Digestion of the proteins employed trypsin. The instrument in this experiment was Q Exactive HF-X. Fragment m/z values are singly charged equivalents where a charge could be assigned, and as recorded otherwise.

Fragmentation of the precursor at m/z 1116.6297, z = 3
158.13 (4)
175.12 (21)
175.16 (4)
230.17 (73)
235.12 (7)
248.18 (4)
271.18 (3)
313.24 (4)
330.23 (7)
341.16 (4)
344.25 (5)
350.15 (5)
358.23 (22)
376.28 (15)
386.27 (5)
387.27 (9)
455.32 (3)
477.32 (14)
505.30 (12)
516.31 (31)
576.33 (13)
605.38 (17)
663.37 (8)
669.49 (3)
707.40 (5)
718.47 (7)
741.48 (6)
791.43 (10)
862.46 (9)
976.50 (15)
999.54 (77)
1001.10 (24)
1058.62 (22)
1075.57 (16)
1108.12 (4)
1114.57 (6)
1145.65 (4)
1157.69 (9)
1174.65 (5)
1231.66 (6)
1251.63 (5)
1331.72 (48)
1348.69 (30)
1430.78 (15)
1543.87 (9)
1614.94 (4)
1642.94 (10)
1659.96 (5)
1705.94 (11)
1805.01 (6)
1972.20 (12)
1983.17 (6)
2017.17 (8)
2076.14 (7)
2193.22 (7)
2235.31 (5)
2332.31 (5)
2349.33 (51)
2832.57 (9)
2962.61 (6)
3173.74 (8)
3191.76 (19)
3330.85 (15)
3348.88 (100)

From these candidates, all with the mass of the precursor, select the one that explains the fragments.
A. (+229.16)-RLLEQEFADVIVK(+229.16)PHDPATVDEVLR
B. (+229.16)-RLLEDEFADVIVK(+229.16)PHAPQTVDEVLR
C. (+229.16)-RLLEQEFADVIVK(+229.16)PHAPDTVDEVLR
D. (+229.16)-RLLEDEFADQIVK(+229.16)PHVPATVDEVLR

Answer A: (+229.16)-RLLEQEFADVIVK(+229.16)PHDPATVDEVLR. The counts of b and y ions that match are 21 for A, 8 for B, 19 for C and 10 for D.

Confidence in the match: 99%
Marked peaks: y1 175.12, whole tag 230.17, internal-PH 235.12, y2-NH3 271.18, internal-PHD 350.15, b1 386.27, y3 387.27, internal-K(+229.16)P 455.32, y4 516.31, internal-VIVK(+229.16) 669.49, internal-K(+229.16)PHD 707.40, b4 741.48, y9 999.54, y10 1114.57, b7 1145.65, y20-NH3++ 1231.66, y11 1251.63, b9 1331.72, y12 1348.69, b10 1430.78, b11 1543.87, a12 1614.94, b12 1642.94, y13 1705.94, y14 1805.01, b13-NH3 1983.17, y16 2017.17, b16-NH3 2332.31, b16 2349.33, b21 2832.57, y24 2962.61, b24 3173.74